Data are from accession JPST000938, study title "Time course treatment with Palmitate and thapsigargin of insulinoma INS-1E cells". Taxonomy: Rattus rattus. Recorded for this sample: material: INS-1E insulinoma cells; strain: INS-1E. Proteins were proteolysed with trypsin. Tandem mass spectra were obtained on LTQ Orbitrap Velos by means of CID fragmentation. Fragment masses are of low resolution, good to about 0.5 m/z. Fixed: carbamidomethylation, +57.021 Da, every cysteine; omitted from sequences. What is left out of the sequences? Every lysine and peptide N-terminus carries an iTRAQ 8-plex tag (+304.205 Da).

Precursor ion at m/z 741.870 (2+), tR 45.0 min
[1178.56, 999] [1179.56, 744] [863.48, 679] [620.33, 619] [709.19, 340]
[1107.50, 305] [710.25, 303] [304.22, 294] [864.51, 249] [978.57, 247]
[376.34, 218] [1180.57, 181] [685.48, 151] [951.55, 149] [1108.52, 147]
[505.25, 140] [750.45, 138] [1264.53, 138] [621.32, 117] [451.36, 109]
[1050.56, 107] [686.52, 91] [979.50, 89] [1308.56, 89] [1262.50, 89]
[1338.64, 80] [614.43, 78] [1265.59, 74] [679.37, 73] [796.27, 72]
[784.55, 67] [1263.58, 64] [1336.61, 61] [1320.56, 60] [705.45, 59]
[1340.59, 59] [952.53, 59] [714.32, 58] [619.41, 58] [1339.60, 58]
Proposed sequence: AEDLW[Dioxidation]VEER [90%]
Modifications: dioxidation on W5
Formula: C57[13C]7H99N16[15N]O23
Matched intensity: 48%
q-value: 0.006
Residues the ladder does not order: none
Matched peaks: {"y6": 863.48, "b3": 620.33, "y8": 1107.50, "y2": 304.22, "y6 M+1": 864.51, "y7": 978.57, "b1": 376.34, "b5": 951.55, "y8 M+1": 1108.52, "b2": 505.25, "y5": 750.45, "b3 M+1": 621.32, "b6": 1050.56, "y7 M+1": 979.50, "b8": 1308.56, "a4": 705.45, "b5 M+1": 952.53}